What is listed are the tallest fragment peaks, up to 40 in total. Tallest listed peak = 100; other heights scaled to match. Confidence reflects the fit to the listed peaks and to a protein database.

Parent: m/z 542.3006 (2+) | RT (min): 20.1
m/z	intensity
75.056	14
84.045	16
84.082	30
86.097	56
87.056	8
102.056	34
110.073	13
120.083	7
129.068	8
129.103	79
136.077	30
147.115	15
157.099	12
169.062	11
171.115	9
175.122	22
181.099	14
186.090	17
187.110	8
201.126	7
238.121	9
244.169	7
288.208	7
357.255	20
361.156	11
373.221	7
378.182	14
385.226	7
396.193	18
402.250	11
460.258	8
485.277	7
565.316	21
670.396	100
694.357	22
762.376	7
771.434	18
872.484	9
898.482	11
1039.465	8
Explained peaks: 86.097: L/I immonium; 87.056: a2; 175.122: y1; 373.221: y3; 396.193: b5-H2O; 460.258: y4; 485.277: y9(2+); 670.396: y6; 771.434: y7; 872.484: y8
Assignment: GGPTTPLSPTR, very strong
Chemical formula: C46H78N14O16; Calculated monoisotopic mass: 1082.5720 Da; Cleavages seen: 7 of 10; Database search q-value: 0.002; Observed mass: 1082.587 Da; Cleavage: one end was not made by the enzyme

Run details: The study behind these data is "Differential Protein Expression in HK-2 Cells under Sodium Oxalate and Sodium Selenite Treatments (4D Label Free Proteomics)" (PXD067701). Species: Homo sapiens. Digestion: trypsin. Note that the data were acquired on Q Exactive with HCD fragmentation.